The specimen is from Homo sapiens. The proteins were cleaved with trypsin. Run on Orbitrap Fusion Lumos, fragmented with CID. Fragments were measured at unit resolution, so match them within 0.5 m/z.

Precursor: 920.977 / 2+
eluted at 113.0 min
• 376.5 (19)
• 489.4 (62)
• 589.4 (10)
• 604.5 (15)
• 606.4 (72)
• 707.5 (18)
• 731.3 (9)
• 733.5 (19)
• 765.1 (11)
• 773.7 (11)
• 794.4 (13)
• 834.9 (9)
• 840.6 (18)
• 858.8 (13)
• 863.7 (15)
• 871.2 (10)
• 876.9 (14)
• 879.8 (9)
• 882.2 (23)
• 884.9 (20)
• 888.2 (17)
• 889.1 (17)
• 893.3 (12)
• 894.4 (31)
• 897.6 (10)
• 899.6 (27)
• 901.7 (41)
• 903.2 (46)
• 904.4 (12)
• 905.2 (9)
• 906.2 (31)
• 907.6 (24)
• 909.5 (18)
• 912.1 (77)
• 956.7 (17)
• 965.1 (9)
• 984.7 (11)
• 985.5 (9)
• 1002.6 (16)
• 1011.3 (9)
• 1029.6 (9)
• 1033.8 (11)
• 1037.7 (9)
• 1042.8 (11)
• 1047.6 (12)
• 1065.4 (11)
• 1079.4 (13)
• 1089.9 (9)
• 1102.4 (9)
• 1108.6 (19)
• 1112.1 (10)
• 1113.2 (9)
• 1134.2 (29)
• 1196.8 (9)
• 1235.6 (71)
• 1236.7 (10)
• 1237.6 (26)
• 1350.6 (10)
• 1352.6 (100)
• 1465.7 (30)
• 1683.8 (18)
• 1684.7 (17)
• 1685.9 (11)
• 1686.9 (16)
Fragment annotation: y1+ (376.5), y2+ (489.4), b3-NH3+ (589.4), y3+ (604.5), b3+ (606.4), b4+ (707.5), y4+ (733.5), b5+ (794.4), prec-H2O++ (912.1), y6-H2O+ (1029.6), y6+ (1047.6), b7+ (1108.6), y8+ (1235.6), y8+ iso1 (1236.7), b8+ (1237.6), y9+ (1350.6), b9+ (1352.6), b10+ (1465.7)
Leading candidate: (+229.16)-NFDTSQWEDIK(+229.16)
Certainty: high, 99%
Other contenders: -
Molecular formula: C77[13C]8H127N17[15N]2O26
Calculated mass: 1839.9409 Da
Explained intensity: 45%
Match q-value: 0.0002
Source protein: E3 ubiquitin-protein ligase TRIM13 (TRIM13, O60858)
Organism: Homo sapiens
Order taken from the database: N1-F2, Q6-W7